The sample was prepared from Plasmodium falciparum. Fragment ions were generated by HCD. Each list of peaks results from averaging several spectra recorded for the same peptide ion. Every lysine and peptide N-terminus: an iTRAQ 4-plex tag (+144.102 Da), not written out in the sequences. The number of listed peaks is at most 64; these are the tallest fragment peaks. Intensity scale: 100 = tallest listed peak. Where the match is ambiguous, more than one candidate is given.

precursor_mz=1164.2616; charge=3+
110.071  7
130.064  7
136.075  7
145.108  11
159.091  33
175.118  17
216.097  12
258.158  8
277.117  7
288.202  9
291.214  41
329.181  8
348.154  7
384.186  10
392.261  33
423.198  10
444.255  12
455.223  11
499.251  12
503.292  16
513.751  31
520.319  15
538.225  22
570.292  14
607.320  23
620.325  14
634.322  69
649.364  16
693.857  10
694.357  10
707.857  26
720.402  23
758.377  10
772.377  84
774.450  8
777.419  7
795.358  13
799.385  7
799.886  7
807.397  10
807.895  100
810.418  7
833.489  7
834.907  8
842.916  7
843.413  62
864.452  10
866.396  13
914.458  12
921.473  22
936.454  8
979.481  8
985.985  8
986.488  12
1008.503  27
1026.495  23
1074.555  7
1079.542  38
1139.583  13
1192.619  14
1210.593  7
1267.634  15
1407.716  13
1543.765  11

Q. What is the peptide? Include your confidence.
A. YDDKTDLQFEAAWVITNIASGSQEQTK (prob. 99%)

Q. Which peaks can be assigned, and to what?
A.
* 807.895 = b11^2
* 772.377 = b10^2
* 634.322 = b8^2
* 843.413 = b12^2
* 291.214 = y1
* 1079.542 = y9
* 159.091 = imm W
* 392.261 = y2
* 513.751 = b6^2
* 1008.503 = y8
* 707.857 = b9^2
* 1026.495 = b6
* 538.225 = b3
* 921.473 = y7
* 503.292 = y3-NH3
* 649.364 = y4
* 1267.634 = b8
* 520.319 = y3
* 570.292 = b7^2
* 1192.619 = y10
* 1407.716 = y12
* 1139.583 = b7
* 216.097 = int(TN)
* 986.488 = b14^2 13C
* 145.108 = cleaved tag
* 423.198 = b2
* 864.452 = y6
* 936.454 = b13^2
* 329.181 = int(ITN)
* 985.985 = b14^2
* 834.907 = b12-NH3^2
* 136.075 = imm Y
* 799.886 = b11-NH3^2 13C
* 777.419 = y5
* 277.117 = int(FE)
* 810.418 = b4
* 348.154 = int(FEA)
* 799.385 = b11-NH3^2